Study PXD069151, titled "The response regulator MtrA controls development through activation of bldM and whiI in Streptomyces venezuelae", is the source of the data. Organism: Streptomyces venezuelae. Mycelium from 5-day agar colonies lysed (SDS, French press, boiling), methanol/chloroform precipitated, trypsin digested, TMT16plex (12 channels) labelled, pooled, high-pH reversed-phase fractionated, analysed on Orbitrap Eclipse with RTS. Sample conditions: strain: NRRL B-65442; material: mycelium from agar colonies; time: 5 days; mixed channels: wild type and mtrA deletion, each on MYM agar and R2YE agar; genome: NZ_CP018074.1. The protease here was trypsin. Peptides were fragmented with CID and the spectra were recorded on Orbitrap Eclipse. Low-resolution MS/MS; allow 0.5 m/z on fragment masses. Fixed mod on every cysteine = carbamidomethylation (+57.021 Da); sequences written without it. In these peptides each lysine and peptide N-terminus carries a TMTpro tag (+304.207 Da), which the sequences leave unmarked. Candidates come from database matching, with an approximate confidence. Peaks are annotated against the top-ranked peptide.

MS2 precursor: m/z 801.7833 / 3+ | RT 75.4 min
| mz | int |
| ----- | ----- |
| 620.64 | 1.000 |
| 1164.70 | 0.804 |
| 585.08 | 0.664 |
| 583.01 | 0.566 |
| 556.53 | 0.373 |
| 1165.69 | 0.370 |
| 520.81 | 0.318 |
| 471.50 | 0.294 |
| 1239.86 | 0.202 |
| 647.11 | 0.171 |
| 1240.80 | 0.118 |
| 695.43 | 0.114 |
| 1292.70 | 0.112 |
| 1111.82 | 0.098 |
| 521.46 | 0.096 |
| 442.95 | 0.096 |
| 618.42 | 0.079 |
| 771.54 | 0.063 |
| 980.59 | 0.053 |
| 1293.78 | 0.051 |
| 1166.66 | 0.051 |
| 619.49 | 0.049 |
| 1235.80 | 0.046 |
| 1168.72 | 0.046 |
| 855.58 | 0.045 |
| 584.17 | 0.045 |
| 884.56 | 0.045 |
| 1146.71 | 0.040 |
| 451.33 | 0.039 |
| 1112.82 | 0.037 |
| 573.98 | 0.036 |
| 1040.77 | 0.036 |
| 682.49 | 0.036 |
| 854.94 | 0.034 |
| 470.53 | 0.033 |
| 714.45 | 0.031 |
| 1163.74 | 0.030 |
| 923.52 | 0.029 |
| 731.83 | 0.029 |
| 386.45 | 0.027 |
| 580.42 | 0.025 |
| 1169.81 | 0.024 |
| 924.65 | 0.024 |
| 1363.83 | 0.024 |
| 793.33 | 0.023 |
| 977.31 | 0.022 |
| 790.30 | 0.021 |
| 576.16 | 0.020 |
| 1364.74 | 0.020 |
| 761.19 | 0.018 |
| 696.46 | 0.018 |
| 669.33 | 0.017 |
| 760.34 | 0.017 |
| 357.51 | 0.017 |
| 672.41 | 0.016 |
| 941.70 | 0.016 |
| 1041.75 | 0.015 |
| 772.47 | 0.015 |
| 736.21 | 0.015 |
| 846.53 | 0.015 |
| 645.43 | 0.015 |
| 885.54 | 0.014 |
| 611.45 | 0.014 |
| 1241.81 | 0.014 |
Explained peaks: y1 = 451.33 | y2 = 580.42 | y3 = 695.43 | y5 = 923.52 | y6 = 980.59 | y8 = 1164.70 | y8++ = 583.01 | y9 = 1235.80 | y9++ = 618.42 | y10 = 1292.70 | y10++ = 647.11 | y11 = 1363.83 | y11++ = 682.49 | b5 = 714.45 | b6 = 771.54 | b7 = 884.56 | b7++ = 442.95 | b8++ = 471.50 | b9 = 1040.77 | b9++ = 520.81 | b10 = 1111.82 | b10++ = 556.53 | b11 = 1168.72 | b11++ = 585.08 | b12 = 1239.86 | b12++ = 620.64 | y8-H2O = 1146.71 | b6 isotope = 772.47 | b7 isotope = 885.54 | b9 isotope = 1041.75 | b10 isotope = 1112.82 | y8 isotope = 1165.69 | b11 isotope = 1169.81 | b12 isotope = 1240.80 | y10 isotope = 1293.78 | y11 isotope = 1364.74
Best hit: GAPIAGIGVAGAPSGDLDEK (confident, 99%)
Modified residues: only the fixed ones
Calculated mass: 2402.3302 Da
Mass error: -0.9 ppm
Explained intensity: 89%
Order not shown by the fragments: G1-A5, P13-S14, D16-L17